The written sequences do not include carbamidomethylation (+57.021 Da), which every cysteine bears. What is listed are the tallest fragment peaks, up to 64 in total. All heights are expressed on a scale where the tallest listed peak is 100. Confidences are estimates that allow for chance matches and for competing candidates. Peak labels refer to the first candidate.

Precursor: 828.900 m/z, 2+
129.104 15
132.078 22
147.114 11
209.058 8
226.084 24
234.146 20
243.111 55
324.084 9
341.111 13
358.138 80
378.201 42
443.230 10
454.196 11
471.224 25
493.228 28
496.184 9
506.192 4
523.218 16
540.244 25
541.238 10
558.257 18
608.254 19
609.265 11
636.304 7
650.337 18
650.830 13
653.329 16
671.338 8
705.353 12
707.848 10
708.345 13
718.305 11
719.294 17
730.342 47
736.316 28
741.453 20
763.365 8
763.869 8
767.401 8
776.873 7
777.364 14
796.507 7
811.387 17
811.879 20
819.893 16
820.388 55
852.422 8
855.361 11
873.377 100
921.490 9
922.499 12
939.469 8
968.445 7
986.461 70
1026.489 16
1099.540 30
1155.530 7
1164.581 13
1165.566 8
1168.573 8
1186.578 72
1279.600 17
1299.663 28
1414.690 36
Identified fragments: y1 147.114, y2 234.146, y4 378.201, y5 493.228, y6 608.254, y7 736.316, y8 873.377, y9 986.461, y10 1099.540, y11 1186.578, y12 1299.663, y12^2 650.337, y13 1414.690, y13^2 707.848, b2 243.111, b3 358.138, b4 471.224, b5 558.257, b6 671.338, b8 921.490, b10 1164.581, b11 1279.600, y1-H2O 129.104, y7-H2O 718.305, y7-NH3 719.294, y8-H2O 855.361, y9-H2O 968.445, y11-H2O 1168.573, y14-NH3^2 763.365, b2-NH3 226.084, b3-NH3 341.111, b4-NH3 454.196, b5-H2O 540.244, b6-H2O 653.329, b7-NH3 767.401, a4 443.230, prec-H2O^2 819.893, prec-NH3^2 820.388, int. HQDD 496.184, y13^2 isotope 708.345, y14-NH3^2 isotope 763.869
Hits:
- NQDLSILHQDDGSSK | 99%
Modifications: none; Chemical formula: C67H109N21O28; Matched intensity: 77%; Backbone bonds with an ion: 12 of 14; Source protein: Homeobox protein PKNOX1 (PKNOX1, P55347); Organism: Homo sapiens; Measured neutral mass: 1655.785 Da; Stretches of unproven order: N1-Q2, G12-S13

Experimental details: The biological source of the sample is Homo sapiens. Fragmentation was done with HCD.